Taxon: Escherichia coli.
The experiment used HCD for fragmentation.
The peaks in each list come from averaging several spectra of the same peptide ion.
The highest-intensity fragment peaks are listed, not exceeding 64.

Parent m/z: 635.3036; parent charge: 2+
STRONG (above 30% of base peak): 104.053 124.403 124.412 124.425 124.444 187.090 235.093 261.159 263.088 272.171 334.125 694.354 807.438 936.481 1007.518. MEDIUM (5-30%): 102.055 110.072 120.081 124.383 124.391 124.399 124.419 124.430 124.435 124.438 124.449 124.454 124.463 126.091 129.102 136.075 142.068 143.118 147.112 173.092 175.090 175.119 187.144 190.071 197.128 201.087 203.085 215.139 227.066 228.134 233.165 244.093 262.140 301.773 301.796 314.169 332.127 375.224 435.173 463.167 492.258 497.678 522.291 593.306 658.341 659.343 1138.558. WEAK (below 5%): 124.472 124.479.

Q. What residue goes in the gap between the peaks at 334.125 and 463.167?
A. Spacing 129.042 -> glutamate (E), residue mass 129.043.

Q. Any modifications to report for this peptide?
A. No, none to report.

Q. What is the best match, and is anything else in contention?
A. MMAEITTSMVR
Probability: 0.99

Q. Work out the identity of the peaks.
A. 102.055 [E immonium] | 104.053 [M immonium] | 175.119 [y1] | 235.093 [a2] | 263.088 [b2] | 314.169 [internal AEI] | 332.127 [internal MAE] | 334.125 [b3] | 435.173 [a4] | 463.167 [b4] | 492.258 [y4] | 593.306 [y5] | 694.354 [y6] | 807.438 [y7] | 936.481 [y8] | 1007.518 [y9] | 1138.558 [y10]